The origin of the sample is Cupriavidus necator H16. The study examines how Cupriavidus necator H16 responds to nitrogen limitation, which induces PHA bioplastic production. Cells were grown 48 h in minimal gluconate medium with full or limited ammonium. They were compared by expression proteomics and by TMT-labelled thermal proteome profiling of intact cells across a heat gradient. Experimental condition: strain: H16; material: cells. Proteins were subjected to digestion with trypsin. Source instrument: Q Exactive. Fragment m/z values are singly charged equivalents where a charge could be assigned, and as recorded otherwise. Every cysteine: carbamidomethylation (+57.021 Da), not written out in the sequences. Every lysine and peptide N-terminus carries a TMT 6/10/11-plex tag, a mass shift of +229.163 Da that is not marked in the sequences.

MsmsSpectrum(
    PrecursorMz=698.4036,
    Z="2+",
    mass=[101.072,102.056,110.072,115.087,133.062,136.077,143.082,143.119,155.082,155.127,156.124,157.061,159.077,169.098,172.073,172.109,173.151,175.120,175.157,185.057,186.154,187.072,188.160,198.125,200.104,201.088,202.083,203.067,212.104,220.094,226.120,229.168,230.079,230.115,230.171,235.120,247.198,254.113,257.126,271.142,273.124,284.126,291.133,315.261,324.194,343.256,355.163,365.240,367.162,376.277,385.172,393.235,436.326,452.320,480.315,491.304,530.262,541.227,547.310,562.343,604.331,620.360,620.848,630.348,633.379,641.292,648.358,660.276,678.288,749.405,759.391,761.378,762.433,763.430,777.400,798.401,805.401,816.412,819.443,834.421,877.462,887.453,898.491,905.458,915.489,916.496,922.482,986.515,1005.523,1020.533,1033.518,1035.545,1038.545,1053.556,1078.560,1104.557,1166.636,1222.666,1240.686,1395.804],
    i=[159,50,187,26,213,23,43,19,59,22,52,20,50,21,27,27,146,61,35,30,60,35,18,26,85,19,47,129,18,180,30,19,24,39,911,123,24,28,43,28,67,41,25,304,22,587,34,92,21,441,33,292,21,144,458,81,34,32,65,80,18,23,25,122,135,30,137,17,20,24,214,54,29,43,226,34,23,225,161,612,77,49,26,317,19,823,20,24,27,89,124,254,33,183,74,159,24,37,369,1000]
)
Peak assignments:
p: 1395.804
cleaved tag: 230.171
y7: 916.496
b1: 343.256
b2: 480.315
y1: 376.277
a1: 315.261
y8-18: 1035.545
imm. H: 110.072
y8: 1053.556
y6: 819.443
a2: 452.320
y4: 633.379
b8: 1020.533
y2: 491.304
y3: 562.343
imm. E: 102.056
b5: 763.430
int. PGE: 284.126
int. PGEA: 355.163
int. PGEAAD: 541.227
y7-18: 898.491
Rank 1: IHPGEAADK
Match probability: 0.99
Mods: only the fixed ones
Elemental formula: C56[13C]8H104N14[15N]2O18
Explained intensity: 51%
Backbone bonds with an ion: 7 of 8
Source protein: Glutamine synthetase (glnA1, Q0K990)
Position in protein: 389-397
Neutral mass: 1394.793 Da